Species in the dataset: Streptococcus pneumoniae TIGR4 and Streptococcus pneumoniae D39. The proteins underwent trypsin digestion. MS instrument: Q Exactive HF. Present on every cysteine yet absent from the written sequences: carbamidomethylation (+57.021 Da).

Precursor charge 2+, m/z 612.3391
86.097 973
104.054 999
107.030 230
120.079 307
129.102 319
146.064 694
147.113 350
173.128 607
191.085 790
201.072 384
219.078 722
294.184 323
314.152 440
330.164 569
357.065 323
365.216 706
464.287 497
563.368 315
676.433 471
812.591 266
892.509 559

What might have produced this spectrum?
* MSLSELVVAFK [confident, 99%]

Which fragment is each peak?
86.097 [Imm-L/I], 104.054 [Imm-M], 120.079 [Imm-F], 129.102 [y1-H2O], 147.113 [y1], 191.085 [a2], 201.072 [b2-H2O], 219.078 [b2], 294.184 [y2], 314.152 [b3-H2O], 330.164 [internal LSE], 365.216 [y3], 464.287 [y4], 676.433 [y6], 892.509 [y8]

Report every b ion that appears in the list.
b2.